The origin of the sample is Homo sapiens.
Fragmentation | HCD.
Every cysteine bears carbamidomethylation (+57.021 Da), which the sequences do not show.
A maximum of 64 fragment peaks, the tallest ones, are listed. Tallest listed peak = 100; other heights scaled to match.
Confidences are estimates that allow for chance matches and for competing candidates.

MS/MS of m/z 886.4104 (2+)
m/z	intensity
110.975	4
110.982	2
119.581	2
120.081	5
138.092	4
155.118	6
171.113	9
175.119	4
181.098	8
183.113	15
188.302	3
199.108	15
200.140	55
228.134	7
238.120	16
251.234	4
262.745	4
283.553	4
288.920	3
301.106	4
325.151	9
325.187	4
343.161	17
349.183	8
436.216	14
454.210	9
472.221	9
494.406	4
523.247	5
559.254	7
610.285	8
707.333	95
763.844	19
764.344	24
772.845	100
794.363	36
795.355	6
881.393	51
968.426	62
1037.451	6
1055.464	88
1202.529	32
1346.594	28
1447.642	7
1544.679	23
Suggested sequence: NLPTGSFSSSSPSSSSSR
Match confidence: secure
Mods: none | Formula: C71H114N22O31 | Theoretical neutral mass: 1770.8020 Da | Error: +2.4 ppm | Intensity explained: 86% | Protein match: Zeta-sarcoglycan (SGCZ, Q96LD1) | Measured neutral mass: 1770.806 Da
Peak assignments:
| m/z | ion |
|---|---|
| 175.119 | y1 +R |
| 349.183 | y3 +SS |
| 436.216 | y4 +S |
| 523.247 | y5 +S |
| 610.285 | y6 +S |
| 707.333 | y7 +P |
| 794.363 | y8 +S |
| 881.393 | y9 +S |
| 968.426 | y10 +S |
| 1055.464 | y11 +S |
| 1202.529 | y12 +F |
| 1346.594 | y14 +GS |
| 1447.642 | y15 +T |
| 1544.679 | y16 +P |
| 772.845 | y16++ |
| 228.134 | b2 +NL |
| 325.187 | b3 +P |
| 1037.451 | y11-H2O |
| 763.844 | y16-H2O++ |
| 200.140 | a2 |
| 171.113 | internal-PT-CO |
| 181.098 | internal-PT-H2O |
| 199.108 | internal-PT |
| 343.161 | internal-PTGS |
| 120.081 | imm(F) |
| 764.344 | y16-H2O++ 13C |